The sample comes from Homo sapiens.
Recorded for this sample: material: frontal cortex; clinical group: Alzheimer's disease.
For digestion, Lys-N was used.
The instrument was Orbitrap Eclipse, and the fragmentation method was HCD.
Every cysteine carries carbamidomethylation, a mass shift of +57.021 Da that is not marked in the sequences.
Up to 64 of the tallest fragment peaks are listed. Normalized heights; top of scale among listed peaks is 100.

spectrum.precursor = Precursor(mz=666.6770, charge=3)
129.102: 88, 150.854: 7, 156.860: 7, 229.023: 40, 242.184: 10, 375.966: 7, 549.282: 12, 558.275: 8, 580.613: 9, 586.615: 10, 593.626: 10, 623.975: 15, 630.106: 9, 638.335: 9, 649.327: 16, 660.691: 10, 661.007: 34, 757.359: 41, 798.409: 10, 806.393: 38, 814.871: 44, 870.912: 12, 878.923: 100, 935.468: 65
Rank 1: KLKDSEAELQRRHEQM
Chance of being right: 90%
Modified residues: none | Calculated monoisotopic mass: 1997.0113 Da | Precursor error: -1.0 ppm | Explained intensity: 55% | Backbone bonds with an ion: 6 of 15 | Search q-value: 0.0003
Matched peaks:
129.102: 88 (?), 150.854: 7 (?), 156.860: 7 (?), 229.023: 40 (?), 242.184: 10 (b2), 375.966: 7 (?), 549.282: 12 (y8++), 558.275: 8 (?), 580.613: 9 (?), 586.615: 10 (?), 593.626: 10 (?), 623.975: 15 (y15+++), 630.106: 9 (?), 638.335: 9 (?), 649.327: 16 (y10++), 660.691: 10 (?), 661.007: 34 (precursor-NH3+++), 757.359: 41 (y12++), 798.409: 10 (?), 806.393: 38 (?), 814.871: 44 (y13++), 870.912: 12 (?), 878.923: 100 (y14++), 935.468: 65 (y15++)